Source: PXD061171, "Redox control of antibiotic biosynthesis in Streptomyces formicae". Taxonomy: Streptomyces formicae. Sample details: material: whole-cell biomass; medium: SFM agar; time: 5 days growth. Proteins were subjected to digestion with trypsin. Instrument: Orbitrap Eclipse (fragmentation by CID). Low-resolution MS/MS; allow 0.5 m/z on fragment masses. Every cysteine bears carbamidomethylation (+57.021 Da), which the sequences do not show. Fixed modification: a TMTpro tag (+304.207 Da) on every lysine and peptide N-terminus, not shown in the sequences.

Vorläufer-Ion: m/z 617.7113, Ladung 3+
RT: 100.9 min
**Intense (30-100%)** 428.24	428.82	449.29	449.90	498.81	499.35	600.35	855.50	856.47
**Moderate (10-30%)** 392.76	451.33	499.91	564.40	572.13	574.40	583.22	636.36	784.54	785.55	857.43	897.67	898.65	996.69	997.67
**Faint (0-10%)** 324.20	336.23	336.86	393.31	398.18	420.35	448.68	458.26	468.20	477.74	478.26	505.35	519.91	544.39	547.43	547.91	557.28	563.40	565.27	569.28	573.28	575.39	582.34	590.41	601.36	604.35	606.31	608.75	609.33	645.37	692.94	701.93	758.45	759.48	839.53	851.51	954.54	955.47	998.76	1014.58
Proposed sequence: VAVPLLVPWNPSVR
Probability correct: 0.99
Calculated mass: 1850.1103 Da
Share of listed intensity explained: 41%
Backbone bonds with an ion: 6 of 13
Measured neutral mass: 1850.112 Da
Order not fixed by the main ion series: V1-V3, P4-L5, W9-N10, P11-R14
Peak annotations: {"392.76": "b5^2", "428.24": "y7^2", "449.29": "b6^2", "458.26": "y4", "478.26": "y8^2", "498.81": "b7^2", "547.43": "b8^2", "574.40": "b3", "575.39": "b3+i", "758.45": "y6", "784.54": "b5", "785.55": "b5+i", "855.50": "y7", "897.67": "b6", "954.54": "y8", "996.69": "b7"}